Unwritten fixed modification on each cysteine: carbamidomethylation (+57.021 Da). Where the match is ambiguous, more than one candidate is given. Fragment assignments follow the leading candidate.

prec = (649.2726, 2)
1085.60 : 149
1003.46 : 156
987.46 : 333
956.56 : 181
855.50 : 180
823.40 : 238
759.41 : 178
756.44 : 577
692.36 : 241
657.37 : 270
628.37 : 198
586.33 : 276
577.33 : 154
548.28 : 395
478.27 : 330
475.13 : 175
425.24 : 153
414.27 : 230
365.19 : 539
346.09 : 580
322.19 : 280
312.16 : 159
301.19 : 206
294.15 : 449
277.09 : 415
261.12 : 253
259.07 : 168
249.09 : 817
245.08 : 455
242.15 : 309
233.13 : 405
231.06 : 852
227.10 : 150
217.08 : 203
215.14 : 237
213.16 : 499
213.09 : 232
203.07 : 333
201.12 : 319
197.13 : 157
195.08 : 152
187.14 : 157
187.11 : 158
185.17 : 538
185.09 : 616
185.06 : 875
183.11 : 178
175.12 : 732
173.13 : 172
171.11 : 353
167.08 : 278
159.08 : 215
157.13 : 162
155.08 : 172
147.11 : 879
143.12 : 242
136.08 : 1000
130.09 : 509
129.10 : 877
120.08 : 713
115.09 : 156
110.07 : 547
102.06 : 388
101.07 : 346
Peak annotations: 147.11 y1+, 294.15 y2+, 365.19 y3+, 478.27 y4+, 577.33 y5+, 692.36 y6+, 823.40 y7+, 231.06 b2+, 346.09 b3+, 475.13 b4+, 129.10 y1-H2O+, 130.09 y1-NH3+, 301.19 y3-CH4SO+, 414.27 y4-CH4SO+, 628.37 y6-CH4SO+, 759.41 y7-CH4SO+, 203.07 a2+, 102.06 E immonium
Likeliest peptide: DDDEMDVLAM(ox)K
Estimated confidence: confident, 99%
PTMs: oxidation on M10 | Calculated monoisotopic mass: 1296.5214 Da | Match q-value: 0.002 | Protein: Uncharacterized helicase C28H8.3 (C28H8.3, Q09475) | Taxon: Caenorhabditis elegans

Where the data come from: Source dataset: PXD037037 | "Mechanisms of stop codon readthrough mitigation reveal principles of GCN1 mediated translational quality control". The study's record names Caenorhabditis elegans and Homo sapiens. The digesting enzyme was trypsin. The peptide ions were fragmented by HCD; the mass spectrometer was Q Exactive HF.